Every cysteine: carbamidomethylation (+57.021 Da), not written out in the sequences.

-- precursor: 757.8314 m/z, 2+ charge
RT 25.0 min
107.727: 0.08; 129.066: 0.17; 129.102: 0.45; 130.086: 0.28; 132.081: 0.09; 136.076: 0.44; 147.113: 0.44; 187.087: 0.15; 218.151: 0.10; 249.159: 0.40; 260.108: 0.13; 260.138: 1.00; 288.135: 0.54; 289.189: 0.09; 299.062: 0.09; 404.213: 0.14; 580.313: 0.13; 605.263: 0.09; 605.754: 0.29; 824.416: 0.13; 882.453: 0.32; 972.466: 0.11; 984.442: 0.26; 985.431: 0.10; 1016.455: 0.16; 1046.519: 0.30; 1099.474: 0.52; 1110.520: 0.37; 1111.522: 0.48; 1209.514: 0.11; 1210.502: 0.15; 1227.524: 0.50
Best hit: TWQDCEYKDAAK [near certain, 99%]
PTMs: only the fixed ones
Molecular formula: C65H95N17O23S
Precursor error: -1.6 ppm
Explained intensity: 64%
Cleavages seen: 8 of 11
From protein: Kininogen-1 (KNG1, P01042)
Order not shown by the fragments: T1-W2, E6-K8
Annotated peaks: y1 at 147.113; y2 at 218.151; y3 at 289.189; y4 at 404.213; y7 at 824.416; y8 at 984.442; y9 at 1099.474; y10 at 1227.524; b2 at 288.135; y1-H2O at 129.102; y1-NH3 at 130.086; y10-H2O at 1209.514; y10-NH3 at 1210.502; y10-H2O^2 at 605.263; y10-NH3^2 at 605.754; a2 at 260.138; immonium Y at 136.076

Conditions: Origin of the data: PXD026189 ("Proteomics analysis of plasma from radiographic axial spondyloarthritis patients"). Taxon: Homo sapiens. Digest: trypsin. The instrument used was Q Exactive HF.